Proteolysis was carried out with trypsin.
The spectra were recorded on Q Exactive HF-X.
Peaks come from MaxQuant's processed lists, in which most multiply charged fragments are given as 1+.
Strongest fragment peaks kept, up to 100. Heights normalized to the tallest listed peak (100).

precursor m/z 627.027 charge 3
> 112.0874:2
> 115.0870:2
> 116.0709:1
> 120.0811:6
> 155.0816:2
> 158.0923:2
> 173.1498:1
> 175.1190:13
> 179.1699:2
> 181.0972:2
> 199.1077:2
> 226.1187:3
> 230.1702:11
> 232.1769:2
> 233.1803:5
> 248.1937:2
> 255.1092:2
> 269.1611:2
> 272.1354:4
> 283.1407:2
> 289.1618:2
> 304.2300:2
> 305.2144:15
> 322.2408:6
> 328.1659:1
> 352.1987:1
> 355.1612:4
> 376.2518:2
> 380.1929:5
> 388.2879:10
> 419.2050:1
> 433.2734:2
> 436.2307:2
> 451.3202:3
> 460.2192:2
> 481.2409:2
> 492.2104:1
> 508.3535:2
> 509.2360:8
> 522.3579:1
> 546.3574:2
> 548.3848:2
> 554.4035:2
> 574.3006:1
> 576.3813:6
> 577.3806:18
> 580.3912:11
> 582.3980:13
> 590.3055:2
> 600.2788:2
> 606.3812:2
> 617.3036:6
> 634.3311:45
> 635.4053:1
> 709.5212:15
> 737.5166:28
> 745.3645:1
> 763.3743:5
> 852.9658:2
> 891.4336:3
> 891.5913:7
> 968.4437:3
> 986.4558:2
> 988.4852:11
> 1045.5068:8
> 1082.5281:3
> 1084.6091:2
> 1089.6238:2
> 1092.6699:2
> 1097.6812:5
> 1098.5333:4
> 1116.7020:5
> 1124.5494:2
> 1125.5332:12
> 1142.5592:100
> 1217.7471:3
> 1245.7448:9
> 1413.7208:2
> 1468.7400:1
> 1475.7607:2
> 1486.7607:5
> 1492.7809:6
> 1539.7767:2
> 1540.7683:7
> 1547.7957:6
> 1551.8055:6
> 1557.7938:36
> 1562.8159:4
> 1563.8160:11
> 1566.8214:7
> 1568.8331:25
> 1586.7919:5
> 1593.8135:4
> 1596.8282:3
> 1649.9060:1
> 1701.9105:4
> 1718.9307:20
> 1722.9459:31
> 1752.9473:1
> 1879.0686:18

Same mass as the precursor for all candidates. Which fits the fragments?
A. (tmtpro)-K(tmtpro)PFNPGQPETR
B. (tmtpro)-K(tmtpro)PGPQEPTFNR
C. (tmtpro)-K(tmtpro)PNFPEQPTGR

Chosen: B ((tmtpro)-K(tmtpro)PGPQEPTFNR).

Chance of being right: 99%
Peak labels:
| m/z | ion |
|---|---|
| 1142.5592 | y10 |
| 634.3311 | y5 |
| 737.5166 | b1 |
| 1879.0686 | precursor |
| 709.5212 | a1 |
| 305.2144 | intact tag |
| 175.1190 | y1 |
| 1125.5332 | y10-NH3 |
| 988.4852 | y8 |
| 1245.7448 | b6 |
| 1045.5068 | y9 |
| 509.2360 | PGPQE internal |
| 891.5913 | b3 |
| 617.3036 | y5-NH3 |
| 120.0811 | imm F |
| 380.1929 | PGPQ internal |
| 763.3743 | y6 |
| 1116.7020 | b5 |
| 355.1612 | PQE internal |
| 272.1354 | y2-NH3 |
| 226.1187 | PQ internal |
| 1217.7471 | a6 |
| 891.4336 | y7 |
| 158.0923 | y1-NH3 |
| 112.0874 | imm R-NH3 |
| 289.1618 | y2 |
| 436.2307 | y3 |
| 155.0816 | PG internal |
| 1124.5494 | y10-H2O |
| 460.2192 | PTFN internal |
| 181.0972 | PT-H2O internal |
| 199.1077 | PT internal |
| 283.1407 | GPQ internal |
| 419.2050 | y3-NH3 |
| 745.3645 | y6-H2O |